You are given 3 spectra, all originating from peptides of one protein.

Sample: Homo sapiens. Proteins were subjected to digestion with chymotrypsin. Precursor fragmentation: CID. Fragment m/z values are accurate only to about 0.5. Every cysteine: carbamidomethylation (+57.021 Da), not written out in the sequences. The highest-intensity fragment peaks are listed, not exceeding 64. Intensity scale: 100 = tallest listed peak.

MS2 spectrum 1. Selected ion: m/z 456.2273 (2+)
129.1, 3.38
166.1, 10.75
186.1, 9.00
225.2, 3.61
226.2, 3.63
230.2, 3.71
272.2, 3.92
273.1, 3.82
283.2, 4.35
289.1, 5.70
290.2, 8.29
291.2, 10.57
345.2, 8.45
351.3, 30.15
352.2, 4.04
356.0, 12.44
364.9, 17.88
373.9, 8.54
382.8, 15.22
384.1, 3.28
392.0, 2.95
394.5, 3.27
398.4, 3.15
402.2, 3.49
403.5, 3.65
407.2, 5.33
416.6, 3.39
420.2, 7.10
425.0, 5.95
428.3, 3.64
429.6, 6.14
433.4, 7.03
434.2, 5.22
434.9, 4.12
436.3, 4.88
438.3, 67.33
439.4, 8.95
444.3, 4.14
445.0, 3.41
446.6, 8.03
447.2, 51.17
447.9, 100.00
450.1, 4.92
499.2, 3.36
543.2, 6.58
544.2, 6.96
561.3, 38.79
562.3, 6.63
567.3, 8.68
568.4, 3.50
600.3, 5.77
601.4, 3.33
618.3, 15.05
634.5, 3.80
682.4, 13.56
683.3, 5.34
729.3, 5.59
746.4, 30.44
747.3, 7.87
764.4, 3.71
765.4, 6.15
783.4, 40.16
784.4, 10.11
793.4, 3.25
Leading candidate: KTDTDGKF (0.99)
Assigned peaks: prec-H2O²⁺ = 447.2 | y7 = 783.4 | b5 = 561.3 | b7 = 746.4 | y3 = 351.3 | b6 = 618.3 | y6 = 682.4 | y1 = 166.1 | y7 M+1 = 784.4 | y5 = 567.3 | b7²⁺ = 373.9 | b3 = 345.2 | b7 M+1 = 747.3 | b5-NH3 = 544.2 | b5 M+1 = 562.3 | b5-H2O = 543.2 | y7-H2O = 765.4 | b6-H2O = 600.3 | b7-NH3 = 729.3 | y6 M+1 = 683.3 | y3 M+1 = 352.2 | b2 = 230.2 | b4-H2O = 428.3 | y5 M+1 = 568.4

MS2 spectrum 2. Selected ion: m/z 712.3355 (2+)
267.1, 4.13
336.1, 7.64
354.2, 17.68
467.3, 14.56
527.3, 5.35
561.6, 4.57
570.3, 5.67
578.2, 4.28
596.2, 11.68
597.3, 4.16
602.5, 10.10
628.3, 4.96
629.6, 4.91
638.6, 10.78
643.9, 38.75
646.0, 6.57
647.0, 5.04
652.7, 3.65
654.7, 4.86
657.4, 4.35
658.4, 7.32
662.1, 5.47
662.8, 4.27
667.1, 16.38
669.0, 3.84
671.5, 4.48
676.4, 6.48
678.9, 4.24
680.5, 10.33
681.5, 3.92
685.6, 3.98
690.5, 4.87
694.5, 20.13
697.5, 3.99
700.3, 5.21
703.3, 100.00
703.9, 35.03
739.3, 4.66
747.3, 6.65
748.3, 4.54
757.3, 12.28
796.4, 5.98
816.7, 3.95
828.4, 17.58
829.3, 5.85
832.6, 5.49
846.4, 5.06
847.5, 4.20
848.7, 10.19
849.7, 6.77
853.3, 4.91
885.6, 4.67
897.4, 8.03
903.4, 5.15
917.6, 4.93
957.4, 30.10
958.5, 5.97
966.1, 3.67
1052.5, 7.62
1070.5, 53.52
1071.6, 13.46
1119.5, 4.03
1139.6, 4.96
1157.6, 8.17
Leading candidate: VLGEGATEAEISM(ox)T (0.99)
Assigned peaks: prec-H2O²⁺ = 703.3 | b11 = 1070.5 | b10 = 957.4 | y3 = 354.2 | b9 = 828.4 | y6 = 667.1 | y4 = 467.3 | b11 M+1 = 1071.6 | b8 = 757.3 | y5 = 596.2 | b12 = 1157.6 | y8 = 897.4 | y3-H2O = 336.1 | b11-H2O = 1052.5 | y7 = 796.4 | b10 M+1 = 958.5 | b9 M+1 = 829.3 | b6 = 527.3 | b7 = 628.3 | b12-H2O = 1139.6 | b8-H2O = 739.3 | y5-H2O = 578.2 | y5 M+1 = 597.3 | y2 = 267.1

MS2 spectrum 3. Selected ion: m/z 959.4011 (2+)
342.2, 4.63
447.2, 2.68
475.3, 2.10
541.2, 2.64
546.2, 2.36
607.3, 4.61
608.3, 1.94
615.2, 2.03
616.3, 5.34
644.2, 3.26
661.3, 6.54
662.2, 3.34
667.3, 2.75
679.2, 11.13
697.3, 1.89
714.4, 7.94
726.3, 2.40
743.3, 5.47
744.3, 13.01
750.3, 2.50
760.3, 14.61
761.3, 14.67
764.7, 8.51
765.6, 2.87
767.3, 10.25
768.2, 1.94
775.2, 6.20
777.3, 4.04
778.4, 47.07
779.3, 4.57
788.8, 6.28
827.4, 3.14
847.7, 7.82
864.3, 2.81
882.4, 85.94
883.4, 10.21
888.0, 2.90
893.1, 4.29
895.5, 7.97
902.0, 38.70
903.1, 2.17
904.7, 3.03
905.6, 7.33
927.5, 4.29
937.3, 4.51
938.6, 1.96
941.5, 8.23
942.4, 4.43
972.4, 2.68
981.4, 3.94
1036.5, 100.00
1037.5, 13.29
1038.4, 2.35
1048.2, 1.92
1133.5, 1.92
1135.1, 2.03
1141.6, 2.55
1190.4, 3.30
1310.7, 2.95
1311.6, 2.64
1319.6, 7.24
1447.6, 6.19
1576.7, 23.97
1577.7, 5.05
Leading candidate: TM(ox)ADRGECVPGEQEPEP (0.99)
Assigned peaks: b9 = 1036.5 | y8 = 882.4 | b16²⁺ = 902.0 | b14 = 1576.7 | b7-NH3 = 760.3 | b9 M+1 = 1037.5 | y7-H2O = 767.3 | y8 M+1 = 883.4 | b12 = 1319.6 | b13 = 1447.6 | b14 M+1 = 1577.7 | y3 = 342.2 | b8 = 937.3 | b7 = 777.3 | y9 = 981.4 | b11 = 1190.4 | y8-H2O = 864.3 | y10 = 1141.6 | b10 = 1133.5

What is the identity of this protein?
Protein AMBP (AMBP, P02760).

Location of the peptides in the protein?
VLGEGATEAEISMT (69-82), KTDTDGKF (100-107), TMADRGECVPGEQEPEP (181-197).

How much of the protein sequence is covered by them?
11% of the protein: 39 of 352 residues.